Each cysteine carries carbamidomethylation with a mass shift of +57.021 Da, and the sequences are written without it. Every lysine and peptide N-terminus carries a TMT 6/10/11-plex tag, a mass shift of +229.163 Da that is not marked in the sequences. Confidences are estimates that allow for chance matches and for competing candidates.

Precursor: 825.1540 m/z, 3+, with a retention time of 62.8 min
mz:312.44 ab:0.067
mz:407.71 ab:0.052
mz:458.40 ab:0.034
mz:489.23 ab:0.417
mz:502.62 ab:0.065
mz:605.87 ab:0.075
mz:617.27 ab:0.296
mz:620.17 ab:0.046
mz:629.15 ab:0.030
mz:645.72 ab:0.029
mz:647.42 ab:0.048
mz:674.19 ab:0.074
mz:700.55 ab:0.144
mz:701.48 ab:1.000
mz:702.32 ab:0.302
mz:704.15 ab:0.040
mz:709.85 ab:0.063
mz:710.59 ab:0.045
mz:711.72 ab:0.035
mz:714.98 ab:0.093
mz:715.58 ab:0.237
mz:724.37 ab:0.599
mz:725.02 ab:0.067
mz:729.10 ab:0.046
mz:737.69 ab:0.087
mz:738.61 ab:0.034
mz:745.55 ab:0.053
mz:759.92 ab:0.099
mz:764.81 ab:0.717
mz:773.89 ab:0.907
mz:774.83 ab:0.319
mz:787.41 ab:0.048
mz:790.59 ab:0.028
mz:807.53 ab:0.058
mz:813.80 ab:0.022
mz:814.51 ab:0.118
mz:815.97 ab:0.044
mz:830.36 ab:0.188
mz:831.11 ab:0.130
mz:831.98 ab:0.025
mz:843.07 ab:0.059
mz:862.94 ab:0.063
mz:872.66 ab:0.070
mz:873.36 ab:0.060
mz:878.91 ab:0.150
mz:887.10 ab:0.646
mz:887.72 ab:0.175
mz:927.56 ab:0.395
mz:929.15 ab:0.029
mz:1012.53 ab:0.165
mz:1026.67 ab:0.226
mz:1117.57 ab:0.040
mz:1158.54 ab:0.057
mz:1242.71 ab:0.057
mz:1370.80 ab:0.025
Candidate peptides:
1) SKSENVENTVIIPDIK, 99%
Elemental formula: C101[13C]12H192N23[15N]3O34; Precursor mass error: -0.3 ppm; Explained intensity: 68%; Organism: Mus musculus; Residues the ladder does not order: S1-V6, N8-T9, P13-D14, I15-K16
Assigned peaks: y2 +IK 489.23, y4 +PD 701.48, y5 +I 814.51, y5++ 407.71, y6 +I 927.56, y7 +V 1026.67, y10 +ENT 1370.80, b7++ 617.27, b9++ +NT 724.37, b10++ +V 773.89, b11++ +I 830.36, b12++ +I 887.10, b9-H2O++ 715.58, b10-H2O++ 764.81, y4 M+1 702.32

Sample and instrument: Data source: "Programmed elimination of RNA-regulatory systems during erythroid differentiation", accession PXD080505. The study's record names Homo sapiens and Mus musculus. Conditions of this sample: material: sorted blood reticulocytes; method: TMT multiplexed, SPS-MS3 with FAIMS; fraction: BPRP fraction 07. The proteins underwent trypsin digestion. Acquired with CID fragmentation. Expect fragment mass errors of up to 0.5 m/z.